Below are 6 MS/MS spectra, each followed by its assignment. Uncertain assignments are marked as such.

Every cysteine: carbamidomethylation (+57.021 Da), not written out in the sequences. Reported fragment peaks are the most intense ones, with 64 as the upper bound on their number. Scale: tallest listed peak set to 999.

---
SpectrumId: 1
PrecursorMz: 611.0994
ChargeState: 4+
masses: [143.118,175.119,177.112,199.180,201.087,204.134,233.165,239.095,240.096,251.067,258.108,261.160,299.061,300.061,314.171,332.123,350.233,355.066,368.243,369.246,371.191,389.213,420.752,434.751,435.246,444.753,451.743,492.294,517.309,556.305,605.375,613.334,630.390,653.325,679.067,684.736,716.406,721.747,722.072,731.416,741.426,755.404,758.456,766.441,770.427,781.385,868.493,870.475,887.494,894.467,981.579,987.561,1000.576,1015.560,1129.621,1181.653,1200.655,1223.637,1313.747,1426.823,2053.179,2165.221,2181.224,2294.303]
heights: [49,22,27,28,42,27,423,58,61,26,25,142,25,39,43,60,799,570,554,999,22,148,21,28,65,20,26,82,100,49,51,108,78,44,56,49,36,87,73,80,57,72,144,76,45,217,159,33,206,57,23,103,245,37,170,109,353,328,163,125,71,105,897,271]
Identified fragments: y2 +GK at 204.134, y4 +GQ at 389.213, y5 +K at 517.309, y6 +L at 630.390, y7 +Q at 758.456, y8 +E at 887.494, y9 +L at 1000.576, y10 +E at 1129.621, y11 +A at 1200.655, y12 +L at 1313.747, y13 +L at 1426.823, y18³⁺ at 684.736, y19 +E at 2181.224, y20 +L at 2294.303, b2 +FL at 261.160, b7²⁺ at 451.743, b8 +I at 1015.560, b17 at 2053.179, y7-NH3 at 741.426, y8-NH3 at 870.475, y8-H2O²⁺ at 435.246, b9-NH3²⁺ at 556.305, a2 at 233.165, a8 at 987.561, internal-AE at 201.087, internal-EQ-H2O at 240.096, internal-EQ at 258.108, internal-LAE at 314.171, internal-LEQ at 371.191
Peptide matches: {"FLEQQNK[Methyl]ILLAELEQLKGQGK": "75%", "FLE[Methyl]QQNKILLAELEQLKGQGK": "15%"}

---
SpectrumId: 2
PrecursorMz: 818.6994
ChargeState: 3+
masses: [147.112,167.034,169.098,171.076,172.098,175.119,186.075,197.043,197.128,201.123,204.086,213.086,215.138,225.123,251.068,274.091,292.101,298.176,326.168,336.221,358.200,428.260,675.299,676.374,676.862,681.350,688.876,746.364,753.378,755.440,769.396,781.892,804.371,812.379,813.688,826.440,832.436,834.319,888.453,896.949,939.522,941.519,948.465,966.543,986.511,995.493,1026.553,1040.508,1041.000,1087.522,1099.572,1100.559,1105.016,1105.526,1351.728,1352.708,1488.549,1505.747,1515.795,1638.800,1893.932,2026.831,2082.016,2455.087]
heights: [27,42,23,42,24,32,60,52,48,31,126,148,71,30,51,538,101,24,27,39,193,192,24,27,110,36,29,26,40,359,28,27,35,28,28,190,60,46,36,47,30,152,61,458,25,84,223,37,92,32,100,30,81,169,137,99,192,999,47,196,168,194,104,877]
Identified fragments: -
Peptide matches: no reliable match

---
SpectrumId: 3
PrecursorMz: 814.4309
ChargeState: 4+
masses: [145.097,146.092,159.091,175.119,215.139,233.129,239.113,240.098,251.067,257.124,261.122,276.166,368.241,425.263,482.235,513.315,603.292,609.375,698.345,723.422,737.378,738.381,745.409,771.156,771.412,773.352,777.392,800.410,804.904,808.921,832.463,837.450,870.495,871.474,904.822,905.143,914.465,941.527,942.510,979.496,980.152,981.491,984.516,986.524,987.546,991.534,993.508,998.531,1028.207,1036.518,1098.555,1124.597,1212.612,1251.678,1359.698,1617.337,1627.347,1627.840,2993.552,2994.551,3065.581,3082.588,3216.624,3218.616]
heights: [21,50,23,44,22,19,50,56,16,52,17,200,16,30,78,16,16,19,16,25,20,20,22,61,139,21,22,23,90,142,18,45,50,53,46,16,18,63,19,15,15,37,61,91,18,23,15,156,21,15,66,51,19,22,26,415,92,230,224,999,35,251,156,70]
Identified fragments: y1 +R at 175.119, y3 +IH at 425.263, y5 +AL at 609.375, y6 +N at 723.422, y7 +F at 870.495, y8 +A at 941.527, y14 at 1627.840, y26⁴⁺ at 771.156, b10-NH3 at 1098.555, b11-NH3 at 1212.612, b14-H2O²⁺ at 804.904, a2 at 145.097, prec²⁺ at 1627.347, W immonium at 159.091, y26⁴⁺ M+1 at 771.412
Peptide matches: {"TAPYKNVNVQNFHISWKDGLAFNALIHR via the M+1 peak": "85%"}
Share of listed intensity explained: 20%; Bonds covered: 8 of 27; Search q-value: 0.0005

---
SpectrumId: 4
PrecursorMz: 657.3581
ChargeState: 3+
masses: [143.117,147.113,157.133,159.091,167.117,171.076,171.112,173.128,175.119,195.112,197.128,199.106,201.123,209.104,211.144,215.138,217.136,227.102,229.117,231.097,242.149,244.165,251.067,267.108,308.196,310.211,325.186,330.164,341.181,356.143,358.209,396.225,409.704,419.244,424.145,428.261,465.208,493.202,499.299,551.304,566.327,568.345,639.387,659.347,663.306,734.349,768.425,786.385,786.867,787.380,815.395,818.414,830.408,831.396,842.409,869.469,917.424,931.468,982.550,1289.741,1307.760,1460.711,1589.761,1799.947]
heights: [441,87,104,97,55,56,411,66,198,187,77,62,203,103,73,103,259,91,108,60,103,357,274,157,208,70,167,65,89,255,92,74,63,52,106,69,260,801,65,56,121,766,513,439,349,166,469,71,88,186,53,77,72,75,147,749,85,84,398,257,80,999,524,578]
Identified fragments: y1 +K at 147.113, y2 +P at 244.165, y3 +N at 358.209, y5 +PL at 568.345, y6 +A at 639.387, y7 +E at 768.425, y8 +T at 869.469, y9 +L at 982.550, y12 +P[Oxidation]VL at 1307.760, y16 at 1799.947, b2 +VA at 171.112, b6 at 663.306, b10²⁺ at 551.304, y3-NH3 at 341.181, y12-H2O at 1289.741, a2 at 143.117, internal-LT-H2O at 197.128, internal-PE-CO at 199.106, internal-PL at 211.144, internal-LT at 215.138, internal-PE at 227.102, internal-TE at 231.097, internal-EH at 267.108, internal-PLN at 325.186, internal-PEE at 356.143, internal-APLN at 396.225, internal-PEEH at 493.202
Peptide matches: {"VAPEEHP[Oxidation]VLLTEAPLNPK": "70%"}

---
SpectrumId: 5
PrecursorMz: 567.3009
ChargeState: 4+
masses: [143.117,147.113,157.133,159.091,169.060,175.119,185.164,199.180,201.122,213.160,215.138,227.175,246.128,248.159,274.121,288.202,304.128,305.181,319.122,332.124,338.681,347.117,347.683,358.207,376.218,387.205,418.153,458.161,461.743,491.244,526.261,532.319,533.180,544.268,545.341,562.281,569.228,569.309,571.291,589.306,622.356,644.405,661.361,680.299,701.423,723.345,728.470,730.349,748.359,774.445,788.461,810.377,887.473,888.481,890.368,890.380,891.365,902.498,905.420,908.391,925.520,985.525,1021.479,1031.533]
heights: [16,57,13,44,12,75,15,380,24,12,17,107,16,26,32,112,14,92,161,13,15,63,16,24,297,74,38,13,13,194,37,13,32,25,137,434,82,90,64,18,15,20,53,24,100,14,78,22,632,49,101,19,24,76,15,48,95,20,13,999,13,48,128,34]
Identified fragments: y1 +R at 175.119, y4 +QTK at 532.319, y5 +E at 661.361, y6 +L at 774.445, y7 +Q at 902.498, b6²⁺ at 347.683, b8²⁺ +VE at 461.743, b9²⁺ +E at 526.261, b6-H2O²⁺ at 338.681
Peptide matches: {"QK[Methyl]HSQAVEELAEQLEQTKR": "35%"}

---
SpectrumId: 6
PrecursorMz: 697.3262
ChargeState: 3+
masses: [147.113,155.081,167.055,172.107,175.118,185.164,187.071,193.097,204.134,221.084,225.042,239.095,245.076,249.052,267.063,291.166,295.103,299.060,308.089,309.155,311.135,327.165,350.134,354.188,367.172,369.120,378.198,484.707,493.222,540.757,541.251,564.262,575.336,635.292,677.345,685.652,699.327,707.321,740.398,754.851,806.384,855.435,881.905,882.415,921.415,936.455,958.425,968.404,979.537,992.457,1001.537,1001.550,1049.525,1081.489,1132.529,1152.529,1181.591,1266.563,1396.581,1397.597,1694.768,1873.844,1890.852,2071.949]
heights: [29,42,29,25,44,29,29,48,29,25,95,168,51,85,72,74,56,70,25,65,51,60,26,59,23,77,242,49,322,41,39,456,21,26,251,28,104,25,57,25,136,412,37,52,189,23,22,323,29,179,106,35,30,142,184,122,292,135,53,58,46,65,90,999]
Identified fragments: y1 +K at 147.113, y2 +G at 204.134, y3 +S at 291.166, y4 +S at 378.198, y5 +N[Deamidated] at 493.222, y6 +A at 564.262, y7 +I at 677.345, y8 +E at 806.384, y9 +D at 921.415, y10 +A at 992.457, y16²⁺ at 881.905, y17 +Q at 1890.852, b12²⁺ at 707.321, y17-NH3 at 1873.844, b3-NH3 at 311.135, b8-NH3 at 968.404, b8-NH3²⁺ at 484.707, b9-NH3 at 1081.489, b9-H2O²⁺ at 540.757, b9-NH3²⁺ at 541.251, b10-NH3 at 1152.529, b11-H2O at 1266.563, b12-NH3 at 1396.581, b13-H2O²⁺ at 754.851, b15-H2O at 1694.768, a2 at 172.107, internal-AD at 187.071, internal-DE at 245.076
Peptide matches: {"QAQQERDELADEIAN[Deamidated]SSGK": "98%"}
Share of listed intensity explained: 48%; Bonds covered: 12 of 18; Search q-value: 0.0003

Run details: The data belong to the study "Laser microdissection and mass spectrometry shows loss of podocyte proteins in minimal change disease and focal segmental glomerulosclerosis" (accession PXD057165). Source organism: Homo sapiens. Enzymatic digestion was performed using trypsin. Note that the instrument was Q Exactive.